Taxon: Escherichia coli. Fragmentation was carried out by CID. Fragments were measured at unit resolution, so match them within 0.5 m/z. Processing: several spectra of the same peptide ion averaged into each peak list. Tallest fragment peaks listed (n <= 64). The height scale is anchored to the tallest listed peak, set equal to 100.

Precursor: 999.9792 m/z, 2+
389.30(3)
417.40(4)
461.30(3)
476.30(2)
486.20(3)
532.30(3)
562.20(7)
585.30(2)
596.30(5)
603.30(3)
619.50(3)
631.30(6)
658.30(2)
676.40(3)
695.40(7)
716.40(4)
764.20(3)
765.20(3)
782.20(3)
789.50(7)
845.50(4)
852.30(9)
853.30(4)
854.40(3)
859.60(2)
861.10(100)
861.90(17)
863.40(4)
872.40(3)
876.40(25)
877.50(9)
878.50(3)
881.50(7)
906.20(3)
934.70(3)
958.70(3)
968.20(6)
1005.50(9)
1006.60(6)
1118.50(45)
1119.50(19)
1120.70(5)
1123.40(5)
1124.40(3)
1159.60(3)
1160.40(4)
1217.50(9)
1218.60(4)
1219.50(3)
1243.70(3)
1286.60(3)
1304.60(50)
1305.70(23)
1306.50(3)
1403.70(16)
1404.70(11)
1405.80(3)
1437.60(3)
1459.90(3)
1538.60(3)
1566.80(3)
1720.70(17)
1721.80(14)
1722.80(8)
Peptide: MM(ox)PGYVSVLESNLTAQDK (prob. 75%) / M(ox)MPGYVSVLESNLTAQDK (prob. 20%)
Labelled peaks, taking the likeliest candidate: y4 (461.30), y5 (562.20), b5 (596.30), y6-NH3 (658.30), b6 (695.40), b7-H2O (764.20), b7 (782.20), y7 (789.50), y16-H2O^2+ or y16-NH3^2+ (852.30), y16^2+ (861.10), b8-H2O (863.40), y8 (876.40), y8 iso1 (877.50), b8 (881.50), y9 (1005.50), y9 iso1 (1006.60), y10 (1118.50), y10 iso1 (1119.50), b10 (1123.40), b10 iso1 (1124.40), y11 (1217.50), y11 iso1 (1218.60), y12-H2O (1286.60), y12 (1304.60), y12 iso1 (1305.70), y13 (1403.70), y13 iso1 (1404.70), b13 (1437.60), b14 (1538.60), y14 (1566.80), y16 or b16-NH3 (1720.70)